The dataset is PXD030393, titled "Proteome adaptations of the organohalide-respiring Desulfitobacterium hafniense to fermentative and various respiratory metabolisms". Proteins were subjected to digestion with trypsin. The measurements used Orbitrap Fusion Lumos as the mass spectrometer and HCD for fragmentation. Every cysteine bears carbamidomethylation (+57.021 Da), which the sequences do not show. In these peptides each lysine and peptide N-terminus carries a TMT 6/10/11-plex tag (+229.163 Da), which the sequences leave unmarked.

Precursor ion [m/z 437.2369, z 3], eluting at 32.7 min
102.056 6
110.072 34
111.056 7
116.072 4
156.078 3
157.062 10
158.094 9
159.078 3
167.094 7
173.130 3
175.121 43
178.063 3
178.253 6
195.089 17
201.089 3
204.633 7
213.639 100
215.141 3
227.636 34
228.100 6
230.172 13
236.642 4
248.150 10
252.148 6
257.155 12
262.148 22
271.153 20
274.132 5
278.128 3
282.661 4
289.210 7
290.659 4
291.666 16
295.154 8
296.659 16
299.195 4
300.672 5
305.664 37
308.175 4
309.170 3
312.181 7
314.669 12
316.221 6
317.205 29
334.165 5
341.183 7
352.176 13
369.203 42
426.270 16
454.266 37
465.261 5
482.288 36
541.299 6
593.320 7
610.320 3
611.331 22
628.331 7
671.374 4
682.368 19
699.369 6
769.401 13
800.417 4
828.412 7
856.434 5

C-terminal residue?
It is arginine (R).

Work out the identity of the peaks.
175.12 is y1+ | 369.20 is y3+ | 454.27 is b2+ | 305.66 is b4-H2O++ | 482.29 is y4+ | 110.07 is immonium H | 227.64 is b2++ | 317.21 is b1+ | 262.15 is b3-H2O++ | 611.33 is y5+ | 271.15 is b3++ | 682.37 is y6+ | 195.09 is int. GH | 426.27 is a2+ | 230.17 is cleaved tag | 769.40 is y7+ | 352.18 is y3-NH3+ | 314.67 is b4++ | 158.09 is y1-NH3+ | 295.15 is y2-NH3+ | 341.18 is b5-H2O++ | 628.33 is b4+ | 593.32 is y5-H2O+ | 167.09 is int. GH-CO | 289.21 is a1+ | 828.41 is b6+ | 312.18 is y2+ | 699.37 is b5+ | 541.30 is b3+ | 102.06 is immonium E | 465.26 is y4-NH3+ | 856.43 is y8+ | 800.42 is a6+ | 308.18 is int. IGH | 671.37 is a5+ | 610.32 is b4-H2O+ | 201.09 is int. AE | 159.08 is int. SA

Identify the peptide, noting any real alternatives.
{"SHSSAEIGHR": "99%"}

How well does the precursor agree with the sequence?
We calculate m/z 437.2319, so the error is +11.5 ppm.